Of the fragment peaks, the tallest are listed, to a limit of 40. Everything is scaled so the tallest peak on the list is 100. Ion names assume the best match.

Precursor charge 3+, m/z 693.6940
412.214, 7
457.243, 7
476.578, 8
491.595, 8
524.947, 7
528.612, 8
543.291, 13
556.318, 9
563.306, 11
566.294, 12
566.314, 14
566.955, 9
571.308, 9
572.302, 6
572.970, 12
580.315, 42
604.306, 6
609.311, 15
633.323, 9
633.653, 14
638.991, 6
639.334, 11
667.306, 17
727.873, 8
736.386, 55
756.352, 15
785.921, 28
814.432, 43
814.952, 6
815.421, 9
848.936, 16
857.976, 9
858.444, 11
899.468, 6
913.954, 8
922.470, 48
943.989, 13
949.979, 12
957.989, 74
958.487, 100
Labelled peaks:
556.318	b6
580.315	b11++
736.386	b14++ +PTN
785.921	b15++ +V
814.432	b16++ +G
922.470	b18++ +SE
957.989	b19++ +A
571.308	b11-H2O++
727.873	b14-NH3++
848.936	b17-H2O++
913.954	b18-NH3++
457.243	int(VKDN)
958.487	b19++ M+1
Candidate: RSGGVVKDNFVPTNVGSEAF-[Amidated]
Assignment confidence: probable
Formula: C91H143N27O29
Theoretical neutral mass: 2078.0545 Da
Taxon: Mus musculus
Precursor neutral mass: 2078.060 Da
Order taken from the database: R1-V6, K7-V11, P12-N14, S17-E18

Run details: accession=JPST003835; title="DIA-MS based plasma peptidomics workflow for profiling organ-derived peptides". Species sampled: Mus musculus. Sample details: material: hippocampus; extract: endogenous peptide extract. Protease treatment was omitted before the peptides were measured. Analysis was carried out on timsTOF HT.